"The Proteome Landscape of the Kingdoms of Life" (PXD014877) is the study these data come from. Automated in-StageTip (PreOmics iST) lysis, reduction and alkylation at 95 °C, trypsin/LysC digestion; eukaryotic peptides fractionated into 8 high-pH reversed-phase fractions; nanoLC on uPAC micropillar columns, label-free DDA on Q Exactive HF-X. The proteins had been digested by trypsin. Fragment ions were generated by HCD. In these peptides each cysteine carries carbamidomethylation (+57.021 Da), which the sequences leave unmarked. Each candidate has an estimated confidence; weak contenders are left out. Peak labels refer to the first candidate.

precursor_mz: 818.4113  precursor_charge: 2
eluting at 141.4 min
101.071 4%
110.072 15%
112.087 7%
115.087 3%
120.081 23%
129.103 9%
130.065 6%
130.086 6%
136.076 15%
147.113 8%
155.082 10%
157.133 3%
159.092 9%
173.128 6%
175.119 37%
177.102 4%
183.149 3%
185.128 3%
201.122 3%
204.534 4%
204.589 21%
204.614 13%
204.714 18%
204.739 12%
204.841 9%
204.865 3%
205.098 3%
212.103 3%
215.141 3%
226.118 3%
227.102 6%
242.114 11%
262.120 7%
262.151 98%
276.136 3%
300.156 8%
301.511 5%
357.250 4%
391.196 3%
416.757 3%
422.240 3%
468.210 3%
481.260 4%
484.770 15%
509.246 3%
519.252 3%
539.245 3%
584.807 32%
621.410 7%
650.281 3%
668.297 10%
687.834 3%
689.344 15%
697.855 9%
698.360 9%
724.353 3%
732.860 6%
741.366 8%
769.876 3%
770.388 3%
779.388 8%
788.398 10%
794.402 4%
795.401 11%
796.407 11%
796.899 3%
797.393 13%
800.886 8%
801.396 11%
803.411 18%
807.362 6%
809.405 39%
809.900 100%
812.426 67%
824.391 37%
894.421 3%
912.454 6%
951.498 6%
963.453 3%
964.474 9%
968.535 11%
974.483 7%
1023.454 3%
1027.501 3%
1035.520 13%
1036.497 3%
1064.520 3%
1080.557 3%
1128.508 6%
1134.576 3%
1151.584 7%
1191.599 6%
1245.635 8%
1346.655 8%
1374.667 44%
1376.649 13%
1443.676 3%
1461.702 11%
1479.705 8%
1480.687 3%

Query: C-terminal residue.
R, that is, arginine.

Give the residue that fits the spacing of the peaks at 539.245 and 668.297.
A difference of 129.052 is observed; it matches glutamate (E), residue mass 129.043.

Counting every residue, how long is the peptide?
Peptide length = 15 residues.

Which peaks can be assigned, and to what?
175.119 y1
262.151 y2
391.196 y3
519.252 y4
812.426 y7
968.535 y8
484.770 y8 2+
584.807 y10 2+
697.855 y12 2+
741.366 y13 2+
769.876 y14 2+
155.082 b2
242.114 b3
468.210 b5
539.245 b6
668.297 b7
824.391 b8
1245.635 b12
1374.667 b13
687.834 b13 2+
1461.702 b14
795.401 y7-NH3
951.498 y8-NH3
1151.584 y10-NH3
689.344 y12-NH3 2+
732.860 y13-NH3 2+
650.281 b7-H2O
807.362 b8-NH3
1443.676 b14-H2O
809.405 precursor-H2O 2+
809.900 precursor-NH3 2+
227.102 int PE
422.240 int PPVQ
101.071 immonium Q
112.087 immonium R-NH3
698.360 y12 2+ isotope
796.407 y7-NH3 isotope

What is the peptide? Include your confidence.
PGSPEAERPPVQESR [0.99]

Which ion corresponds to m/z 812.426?
Assignment for m/z 812.426: y7, i.e. the last 7 residues (PPVQESR), charge 1+.

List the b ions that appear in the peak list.
b2, b3, b5, b6, b7, b8, b12, b13 and b14.

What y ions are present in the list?
y1, y2, y3, y4, y7, y8, y10, y12, y13 and y14.

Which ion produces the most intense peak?
That's precursor-NH3 2+ at m/z 809.900, in other words the whole peptide after loss of ammonia.